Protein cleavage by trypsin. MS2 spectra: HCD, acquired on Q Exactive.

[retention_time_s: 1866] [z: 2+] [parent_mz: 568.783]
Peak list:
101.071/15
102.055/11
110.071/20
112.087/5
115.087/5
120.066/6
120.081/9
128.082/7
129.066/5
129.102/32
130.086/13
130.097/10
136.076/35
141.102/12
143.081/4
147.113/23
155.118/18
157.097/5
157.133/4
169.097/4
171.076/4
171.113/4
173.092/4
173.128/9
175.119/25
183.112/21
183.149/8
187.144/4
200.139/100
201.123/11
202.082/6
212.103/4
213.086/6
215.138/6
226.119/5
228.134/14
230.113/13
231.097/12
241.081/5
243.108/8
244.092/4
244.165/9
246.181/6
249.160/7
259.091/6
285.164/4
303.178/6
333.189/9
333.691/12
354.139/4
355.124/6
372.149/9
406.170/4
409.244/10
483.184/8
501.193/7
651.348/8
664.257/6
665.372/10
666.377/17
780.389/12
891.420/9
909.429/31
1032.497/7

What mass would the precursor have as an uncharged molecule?
It is 1135.551 Da, since (m/z − 1.00728) × 2 gives that value.

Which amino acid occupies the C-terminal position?
The residue is lysine (K).

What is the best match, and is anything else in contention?
* NIEENQYVK (confidence 99%)

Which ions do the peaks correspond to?
  101.071 imm Q
  102.055 imm E
  129.102 y1-H2O
  130.086 y1-NH3
  136.076 imm Y
  147.113 y1
  200.139 a2
  228.134 b2
  246.181 y2
  354.139 internal-ENQ-H2O
  372.149 internal-ENQ
  406.170 internal-NQY
  409.244 y3
  501.193 internal-EENQ
  651.348 y5
  780.389 y6
  891.420 y7-H2O
  909.429 y7

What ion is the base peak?
m/z 200.139 is assigned as a2, that is, the first 2 residues (NI), charge 1+, minus CO.

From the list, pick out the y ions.
y1, y2, y3, y5, y6 and y7.